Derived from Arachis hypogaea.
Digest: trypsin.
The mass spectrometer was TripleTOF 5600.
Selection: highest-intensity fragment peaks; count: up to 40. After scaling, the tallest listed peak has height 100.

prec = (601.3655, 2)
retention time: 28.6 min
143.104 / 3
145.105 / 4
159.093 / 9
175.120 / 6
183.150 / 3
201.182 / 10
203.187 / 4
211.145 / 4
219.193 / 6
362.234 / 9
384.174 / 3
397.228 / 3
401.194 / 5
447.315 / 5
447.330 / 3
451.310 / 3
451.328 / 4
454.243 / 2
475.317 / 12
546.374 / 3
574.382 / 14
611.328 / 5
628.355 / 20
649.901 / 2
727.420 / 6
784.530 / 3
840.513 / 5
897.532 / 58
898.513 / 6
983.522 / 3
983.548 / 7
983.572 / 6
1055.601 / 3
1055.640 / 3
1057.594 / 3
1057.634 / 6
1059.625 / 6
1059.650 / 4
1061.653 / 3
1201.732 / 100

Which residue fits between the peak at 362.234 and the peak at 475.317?
The spacing comes out at 113.083. That corresponds to leucine or isoleucine (L/I), residue mass 113.084.

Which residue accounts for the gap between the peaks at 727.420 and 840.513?
They sit 113.093 apart, and that matches leucine or isoleucine (L/I) (residue mass 113.084).

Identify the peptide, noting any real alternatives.
1. (+304.21)-GLVPLWGR (99%)

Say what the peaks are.
159.093 Imm-W; 175.120 y1; 362.234 b1; 401.194 y3-NH3; 447.330 a2; 454.243 internal PLWG; 475.317 b2; 574.382 b3; 611.328 y5-NH3; 628.355 y5; 727.420 y6; 784.530 b5; 840.513 y7; 1201.732 precursor